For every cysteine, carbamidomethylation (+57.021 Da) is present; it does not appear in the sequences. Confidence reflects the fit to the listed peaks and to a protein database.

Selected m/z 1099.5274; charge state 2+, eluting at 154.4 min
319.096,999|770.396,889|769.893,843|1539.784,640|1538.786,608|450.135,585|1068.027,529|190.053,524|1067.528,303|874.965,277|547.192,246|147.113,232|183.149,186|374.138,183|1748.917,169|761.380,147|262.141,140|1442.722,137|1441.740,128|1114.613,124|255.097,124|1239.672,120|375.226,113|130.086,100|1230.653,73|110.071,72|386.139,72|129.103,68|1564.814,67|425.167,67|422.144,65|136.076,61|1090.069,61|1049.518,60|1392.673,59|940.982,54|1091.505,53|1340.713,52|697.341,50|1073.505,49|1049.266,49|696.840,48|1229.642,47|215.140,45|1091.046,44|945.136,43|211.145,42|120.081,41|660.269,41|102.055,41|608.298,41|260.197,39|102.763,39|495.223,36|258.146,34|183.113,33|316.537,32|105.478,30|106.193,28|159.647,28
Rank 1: [Acetyl]-M[Oxidation]EMPLPPDDQELRNVIDK
Reliability: very strong, 99%
Formula: C93H152N24O33S2; Monoisotopic mass: 2197.0395 Da; Precursor error: +0.3 ppm; Protein match: Calcium homeostasis endoplasmic reticulum protein (CHERP, Q8IWX8); Organism: Homo sapiens; Precursor neutral mass: 2197.040 Da; Order not fixed by the main ion series: P7-D8, Q10-V15
Ions assigned: immonium E = 102.055, y1-18 = 129.103, y1-17 = 130.086, y1 = 147.113, PL-28 internal = 183.149, b1 = 190.053, PL internal = 211.145, b2-64 = 255.097, y2 = 262.141, b2 = 319.096, y3 = 375.226, b3-64 = 386.139, a3 = 422.144, PPDD internal = 425.167, b3 = 450.135, b4 = 547.192, b5 = 660.269, y13-17(2+) = 761.380, y13(2+) = 769.893, y13(2+) iso1 = 770.396, y15(2+) = 874.965, precursor-64(2+) = 1067.528, precursor-64(2+) iso1 = 1068.027, y9 = 1114.613, y10 = 1229.642, y12 = 1441.740, y13 = 1538.786, y13 iso1 = 1539.784, y15 = 1748.917

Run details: Species sampled: Homo sapiens. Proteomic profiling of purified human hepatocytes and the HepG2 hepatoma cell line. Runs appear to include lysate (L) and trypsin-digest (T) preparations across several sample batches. Experimental condition: method: Q Exactive, LC-MS/MS. The digest was prepared with trypsin. Method used for fragmentation: HCD.